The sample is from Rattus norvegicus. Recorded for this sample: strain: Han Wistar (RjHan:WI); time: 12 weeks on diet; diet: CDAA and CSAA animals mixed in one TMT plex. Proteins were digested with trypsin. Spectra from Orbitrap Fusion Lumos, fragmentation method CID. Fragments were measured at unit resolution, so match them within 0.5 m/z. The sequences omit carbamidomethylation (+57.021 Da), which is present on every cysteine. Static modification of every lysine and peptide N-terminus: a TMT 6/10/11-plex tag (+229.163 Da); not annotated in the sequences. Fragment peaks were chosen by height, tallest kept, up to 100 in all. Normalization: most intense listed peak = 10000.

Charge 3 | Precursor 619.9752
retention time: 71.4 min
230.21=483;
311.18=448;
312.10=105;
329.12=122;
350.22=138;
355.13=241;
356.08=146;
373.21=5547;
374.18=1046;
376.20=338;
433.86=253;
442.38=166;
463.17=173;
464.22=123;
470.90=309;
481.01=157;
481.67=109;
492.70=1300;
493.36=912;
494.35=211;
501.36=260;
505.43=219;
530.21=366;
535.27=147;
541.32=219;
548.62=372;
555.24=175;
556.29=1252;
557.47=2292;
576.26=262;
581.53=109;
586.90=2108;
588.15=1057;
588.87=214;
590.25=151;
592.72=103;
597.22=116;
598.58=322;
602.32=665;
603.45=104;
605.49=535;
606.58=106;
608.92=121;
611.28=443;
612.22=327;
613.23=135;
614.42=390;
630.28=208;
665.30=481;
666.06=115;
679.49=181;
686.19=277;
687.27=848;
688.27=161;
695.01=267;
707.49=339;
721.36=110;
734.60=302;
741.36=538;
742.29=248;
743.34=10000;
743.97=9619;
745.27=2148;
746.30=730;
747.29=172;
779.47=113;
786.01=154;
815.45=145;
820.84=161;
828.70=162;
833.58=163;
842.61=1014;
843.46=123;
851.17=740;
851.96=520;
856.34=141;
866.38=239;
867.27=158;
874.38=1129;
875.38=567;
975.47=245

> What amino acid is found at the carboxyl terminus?
R (arginine).

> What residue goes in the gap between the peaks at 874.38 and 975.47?
Observed difference: 101.09. Matching residue: threonine (T). Residue mass: 101.05.

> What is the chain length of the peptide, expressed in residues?
The peptide is 15 residues long.

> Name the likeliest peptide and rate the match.
AAEEDETPAARDPTR
Posterior probability: 0.99

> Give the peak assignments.
y3 (373.21), y3 isotope (374.18), y9^2 (492.70), b3 (501.36), y10^2 (557.47), b4 (630.28), b12^2 (743.34), y13^2 (743.97), b5 (745.27), b5 isotope (746.30), b14^2 (842.61), b6 (874.38), b6 isotope (875.38), b7 (975.47)